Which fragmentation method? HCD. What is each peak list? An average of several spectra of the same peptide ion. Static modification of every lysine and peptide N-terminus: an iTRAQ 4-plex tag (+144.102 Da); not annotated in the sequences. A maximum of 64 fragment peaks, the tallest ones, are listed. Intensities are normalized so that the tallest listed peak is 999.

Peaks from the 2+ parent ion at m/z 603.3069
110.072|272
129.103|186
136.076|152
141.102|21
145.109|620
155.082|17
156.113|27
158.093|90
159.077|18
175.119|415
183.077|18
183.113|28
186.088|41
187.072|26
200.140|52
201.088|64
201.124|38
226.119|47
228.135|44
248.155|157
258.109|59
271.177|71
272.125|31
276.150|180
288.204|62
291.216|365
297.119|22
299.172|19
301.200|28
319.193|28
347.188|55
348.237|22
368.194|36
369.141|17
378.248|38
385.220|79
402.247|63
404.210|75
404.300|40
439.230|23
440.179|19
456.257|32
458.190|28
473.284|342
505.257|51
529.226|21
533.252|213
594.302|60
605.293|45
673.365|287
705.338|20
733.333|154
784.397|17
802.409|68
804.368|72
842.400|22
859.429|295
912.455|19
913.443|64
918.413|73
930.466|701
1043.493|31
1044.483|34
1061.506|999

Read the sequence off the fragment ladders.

The 2+ precursor ion, m/z 603.3069, has neutral mass 1204.599 Da.

Reading the y ions from the C-terminus, with water plus a proton (19.018) as the start:
y1 175.119: +156.101 = R
y2 288.204: +113.085 = L/I
y3 402.247: +114.043 = N
y4 473.284: +71.037 = A
y6 673.365: +200.081 = possibly A + E, or C + P (order not shown)
y7 802.409: +129.044 = E
y8 859.429: +57.020 = G
y9 930.466: +71.037 = A
Remaining mass between the last y ion and MH+: 275.14 = M with the terminal +144.10

b ions in order from the N-terminus, measured from a proton (1.007):
b1 276.150: +275.143 = M with the terminal +144.10
b2 347.188: +71.038 = A
b3 404.210: +57.022 = G
b4 533.252: +129.042 = E
b6 733.333: +200.081 = possibly A + E, or C + P (order not shown)
b7 804.368: +71.035 = A
b8 918.413: +114.045 = N
Last b ion to MH+ minus water: 269.18 = possibly L/I + R (order not shown)

Combined: MAGE{200.081}ANLR. These steps give only the mass of each gap. Each L may be isoleucine.

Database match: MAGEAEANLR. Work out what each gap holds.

- AE: calculated 200.080, observed 200.081
Calculated mass 1204.599 Da; observed 1204.599 Da.

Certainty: confident, 99%
Annotated peaks: cleaved tag (145.11), y(1)-NH3 (158.09), internal-GE-CO (159.08), y(1) (175.12), internal-EA-H2O (183.08), internal-AN (186.09), internal-GE (187.07), internal-NL-CO (200.14), internal-EA (201.09), internal-NL (228.14), a(1) (248.16), internal-AGE (258.11), y(2)-NH3 (271.18), internal-AEA (272.13), b(1) (276.15), y(2) (288.20), internal-ANL (299.17), a(2) (319.19), b(2) (347.19), y(3)-NH3 (385.22), y(3) (402.25), b(3) (404.21), y(4)-NH3 (456.26), y(4) (473.28), a(4) (505.26), b(4) (533.25), p-H2O++ (594.30), y(6) (673.37), a(6) (705.34), b(6) (733.33), y(7)-H2O (784.40), y(7) (802.41), b(7) (804.37), y(8)-NH3 (842.40), y(8) (859.43), y(9)-H2O (912.46), y(9)-NH3 (913.44), b(8) (918.41), y(9) (930.47)